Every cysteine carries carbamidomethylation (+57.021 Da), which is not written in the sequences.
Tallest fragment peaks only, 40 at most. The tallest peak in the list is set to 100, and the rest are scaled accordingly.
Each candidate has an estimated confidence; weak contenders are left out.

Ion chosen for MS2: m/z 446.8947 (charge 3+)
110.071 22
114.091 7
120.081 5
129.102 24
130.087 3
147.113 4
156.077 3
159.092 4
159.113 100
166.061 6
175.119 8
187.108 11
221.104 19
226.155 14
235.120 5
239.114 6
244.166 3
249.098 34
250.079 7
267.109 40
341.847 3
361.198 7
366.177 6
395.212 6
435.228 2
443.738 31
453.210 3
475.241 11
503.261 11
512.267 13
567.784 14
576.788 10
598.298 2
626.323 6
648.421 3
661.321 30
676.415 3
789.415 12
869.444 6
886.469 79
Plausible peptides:
#1 SVEHPKWNWR | near certain, 99%
Modifications: none
Assignments: 175.119 = y1; 361.198 = y2; 475.241 = y3; 661.321 = y4; 789.415 = y5; 395.212 = y5++; 886.469 = y6; 443.738 = y6++; 512.267 = y7++; 341.847 = y7+++; 576.788 = y8++; 626.323 = y9++; 187.108 = b2; 453.210 = b4; 869.444 = y6-NH3; 435.228 = y6-NH3++; 567.784 = y8-H2O++; 159.113 = a2; 226.155 = int(PK); 235.120 = int(HP); 239.114 = int(EH-CO); 249.098 = int(EH-H2O); 267.109 = int(EH); 366.177 = int(VEH); 110.071 = imm(H); 159.092 = imm(W)

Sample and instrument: Sample details: run type: standard. Fragmentation: HCD. Material: synthetic peptides.